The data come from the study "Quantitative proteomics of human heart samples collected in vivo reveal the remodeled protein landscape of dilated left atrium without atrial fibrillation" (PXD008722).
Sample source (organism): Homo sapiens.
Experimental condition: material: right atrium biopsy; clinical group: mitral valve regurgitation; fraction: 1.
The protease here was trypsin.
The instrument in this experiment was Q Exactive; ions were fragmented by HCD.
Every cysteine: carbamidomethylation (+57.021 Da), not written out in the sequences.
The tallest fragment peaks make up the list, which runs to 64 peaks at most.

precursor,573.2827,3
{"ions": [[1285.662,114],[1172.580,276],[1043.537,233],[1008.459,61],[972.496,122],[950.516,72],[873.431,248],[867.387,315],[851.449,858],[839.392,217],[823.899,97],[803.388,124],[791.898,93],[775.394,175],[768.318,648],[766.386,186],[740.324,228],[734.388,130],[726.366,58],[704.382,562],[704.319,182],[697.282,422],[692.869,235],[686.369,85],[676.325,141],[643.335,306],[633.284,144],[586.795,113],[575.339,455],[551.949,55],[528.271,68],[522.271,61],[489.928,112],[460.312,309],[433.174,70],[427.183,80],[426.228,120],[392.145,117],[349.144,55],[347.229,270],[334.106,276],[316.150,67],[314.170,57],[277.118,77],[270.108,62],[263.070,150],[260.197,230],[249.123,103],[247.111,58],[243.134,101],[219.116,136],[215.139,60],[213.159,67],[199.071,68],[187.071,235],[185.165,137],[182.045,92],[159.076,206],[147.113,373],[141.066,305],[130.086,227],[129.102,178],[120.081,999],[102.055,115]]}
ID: ADM(ox)VIEAVFEDLSLK plus a sodium ion in place of a proton (+21.982 Da), site not determined
Assignment confidence: probable, 90%
Other contenders: -
Protein match: Trifunctional enzyme subunit alpha, mitochondrial (HADHA, P40939)
Position in protein: 441-455
Observed mass: 1716.826 Da
Fragment matches: 102.055 = immonium E | 120.081 = immonium F | 129.102 = y1-H2O | 130.086 = y1-NH3 | 147.113 = y1 | 159.076 = a2 | 185.165 = int(VI-CO) | 187.071 = b2 | 213.159 = int(VI) | 219.116 = int(M(ox)V-CO) | 247.111 = int(M(ox)V) | 249.123 = int(FE-CO) | 260.197 = y2 | 263.070 = int(DM(ox)) | 270.108 = b3-CH4SO | 277.118 = int(FE) | 316.150 = int(DLS) | 334.106 = b3 | 347.229 = y3 | 392.145 = int(FED) | 426.228 = y7²⁺ | 433.174 = b4 | 460.312 = y4 | 551.949 = precursor-CH4SO³⁺ | 575.339 = y5 | 586.795 = y10²⁺ | 633.284 = b6-CH4SO | 643.335 = y11²⁺ | 686.369 = y6-H2O | 692.869 = y12²⁺ | 697.282 = b6 | 704.319 = b7-CH4SO | 704.382 = y6 | 734.388 = y13-CH4SO²⁺ | 740.324 = a7 | 766.386 = y13²⁺ | 768.318 = b7 | 791.898 = y14-CH4SO²⁺ | 803.388 = b8-CH4SO | 823.899 = y14²⁺ | 839.392 = a8 | 851.449 = y7 | 867.387 = b8 | 950.516 = y8 | 1172.580 = y10 | 1285.662 = y11